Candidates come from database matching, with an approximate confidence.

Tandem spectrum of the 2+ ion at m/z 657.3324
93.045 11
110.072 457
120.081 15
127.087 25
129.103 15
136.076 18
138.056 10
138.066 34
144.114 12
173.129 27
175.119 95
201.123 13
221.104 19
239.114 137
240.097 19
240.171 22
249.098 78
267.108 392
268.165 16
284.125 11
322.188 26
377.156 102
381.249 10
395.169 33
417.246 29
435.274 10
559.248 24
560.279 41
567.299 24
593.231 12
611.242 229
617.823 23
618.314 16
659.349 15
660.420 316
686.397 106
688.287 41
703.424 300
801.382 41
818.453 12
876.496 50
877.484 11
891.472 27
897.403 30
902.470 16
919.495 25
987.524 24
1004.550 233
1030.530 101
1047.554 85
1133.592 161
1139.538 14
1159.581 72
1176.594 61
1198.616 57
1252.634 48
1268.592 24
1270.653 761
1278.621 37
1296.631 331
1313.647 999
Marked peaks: 110.072 = imm(H), 120.081 = imm(F), 175.119 = y1, 239.114 = a2, 249.098 = b2-H2O, 267.108 = b2, 322.188 = y2, 377.156 = b3-H2O, 395.169 = b3, 435.274 = y3, 593.231 = b5-H2O, 611.242 = b5, 686.397 = y5-NH3, 703.424 = y5, 818.453 = y6, 902.470 = y7-NH3, 919.495 = y7, 1030.530 = y8-NH3, 1047.554 = y8, 1139.538 = b9, 1159.581 = y9-NH3, 1176.594 = y9
Ranking:
1) HEQTDPK[+43.0058]IFR (0.85)
2) none of these (0.15)
Modifications: carbamylation on K7
Chemical formula: C57H88N18O18
Theoretical neutral mass: 1312.6524 Da
Bonds covered: 8 of 9
Neutral mass: 1312.650 Da
Order taken from the database: P6-K7

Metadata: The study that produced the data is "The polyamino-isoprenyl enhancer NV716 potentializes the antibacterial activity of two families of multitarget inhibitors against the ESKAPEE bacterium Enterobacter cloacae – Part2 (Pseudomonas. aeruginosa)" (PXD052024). Sample organism: Pseudomonas aeruginosa BWHPSA046. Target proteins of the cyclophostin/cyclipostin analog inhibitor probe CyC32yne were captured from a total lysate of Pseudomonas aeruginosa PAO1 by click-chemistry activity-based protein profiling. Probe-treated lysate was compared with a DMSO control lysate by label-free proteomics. Recorded for this sample: strain: PAO1; material: total cell lysate; extract: streptavidin enrichment of desthiobiotin-clicked proteins. The proteins underwent trypsin digestion. The data come from Q Exactive Plus. The peak lists were processed by MaxQuant, which moves fragments of known charge to their 1+ m/z.